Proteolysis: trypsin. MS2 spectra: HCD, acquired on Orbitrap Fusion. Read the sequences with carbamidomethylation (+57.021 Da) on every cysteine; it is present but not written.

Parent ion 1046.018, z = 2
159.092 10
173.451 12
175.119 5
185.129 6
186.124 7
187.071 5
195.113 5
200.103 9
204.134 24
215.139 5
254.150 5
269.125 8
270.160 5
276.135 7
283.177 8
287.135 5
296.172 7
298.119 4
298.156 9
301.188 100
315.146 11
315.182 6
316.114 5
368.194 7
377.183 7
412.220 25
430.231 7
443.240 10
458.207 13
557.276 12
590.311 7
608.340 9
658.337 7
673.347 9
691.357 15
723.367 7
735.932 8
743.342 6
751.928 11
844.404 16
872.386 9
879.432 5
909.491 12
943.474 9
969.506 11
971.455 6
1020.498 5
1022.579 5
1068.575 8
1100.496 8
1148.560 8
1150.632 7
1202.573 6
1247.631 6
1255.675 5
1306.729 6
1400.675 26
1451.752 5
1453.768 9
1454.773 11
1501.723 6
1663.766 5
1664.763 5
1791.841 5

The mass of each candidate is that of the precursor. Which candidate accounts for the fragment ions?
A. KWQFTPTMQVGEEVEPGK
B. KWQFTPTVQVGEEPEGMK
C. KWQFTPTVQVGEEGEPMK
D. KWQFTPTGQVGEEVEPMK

KWQFTPTMQVGEEVEPGK, option A. Matches among the b and y ions: 16 for A, 8 for B, 8 for C and 7 for D.

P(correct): 90%
Could also be: KWQFTPTMQVGDEIEPGK, probability 10%
Peak assignments (top candidate): {"204.13": "y2", "301.19": "y3", "430.23": "y4", "658.34": "y6", "844.40": "y8", "943.47": "y9", "1202.57": "y11", "1400.68": "y13", "1501.72": "y14", "315.18": "b2", "443.24": "b3", "590.31": "b4", "691.36": "b5", "1020.50": "b8", "1148.56": "b9", "1247.63": "b10", "186.12": "y2-H2O", "283.18": "y3-H2O", "412.22": "y4-H2O", "298.16": "b2-NH3", "673.35": "b5-H2O", "187.07": "internal-GE", "276.14": "internal-QF", "315.15": "internal-WQ", "316.11": "internal-GEE", "377.18": "internal-QFT", "458.21": "internal-PTMQ", "557.28": "internal-PTMQV", "159.09": "imm. W"}